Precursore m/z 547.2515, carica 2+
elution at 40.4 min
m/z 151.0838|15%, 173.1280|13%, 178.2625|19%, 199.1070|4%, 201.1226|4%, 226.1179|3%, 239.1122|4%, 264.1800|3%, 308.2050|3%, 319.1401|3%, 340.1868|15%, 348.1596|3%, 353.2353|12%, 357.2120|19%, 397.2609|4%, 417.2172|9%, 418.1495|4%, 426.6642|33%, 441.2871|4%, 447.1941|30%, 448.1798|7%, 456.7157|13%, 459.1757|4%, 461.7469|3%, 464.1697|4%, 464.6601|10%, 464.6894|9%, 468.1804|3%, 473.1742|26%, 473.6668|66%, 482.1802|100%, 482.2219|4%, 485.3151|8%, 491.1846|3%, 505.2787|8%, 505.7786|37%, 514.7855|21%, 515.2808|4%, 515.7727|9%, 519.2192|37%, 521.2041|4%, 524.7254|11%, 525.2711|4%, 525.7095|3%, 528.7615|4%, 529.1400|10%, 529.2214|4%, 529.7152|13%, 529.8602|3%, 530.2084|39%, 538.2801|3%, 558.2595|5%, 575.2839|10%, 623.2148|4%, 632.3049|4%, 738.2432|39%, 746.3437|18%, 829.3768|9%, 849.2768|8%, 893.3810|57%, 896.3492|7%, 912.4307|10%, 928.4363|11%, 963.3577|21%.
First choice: TVM[+15.9949]NIAEHY
Estimated probability: 99%
Modified residues: oxidation on M3; Elemental formula: C47H72N12O16S; Error: -2.3 ppm; Share of listed intensity explained: 24%; From protein: Eukaryotic translation initiation factor 3 subunit B (EIF3B, P55884); Organism: Homo sapiens
Annotated peaks:
| m/z | ion |
|---|---|
| 173.1280 | a2 |
| 201.1226 | b2 |
| 319.1401 | y2 |
| 348.1596 | b3 |
| 447.1941 | y7^2 |
| 448.1798 | y3 |
| 456.7157 | b8^2 |
| 519.2192 | y4 |
| 558.2595 | b5-NH3 |
| 575.2839 | b5 |
| 632.3049 | y5 |
| 746.3437 | y6 |
| 893.3810 | y7 |
| 912.4307 | b8 |

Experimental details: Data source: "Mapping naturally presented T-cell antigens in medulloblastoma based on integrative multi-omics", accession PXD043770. The sample was prepared from Homo sapiens. Recorded for this sample: material: brain tumor tissue; clinical group: medulloblastoma; extract: HLA class I immunoprecipitation (W6/32). Undigested sample; no protease applied. Fragmentation: CID; instrument: Orbitrap Fusion Lumos.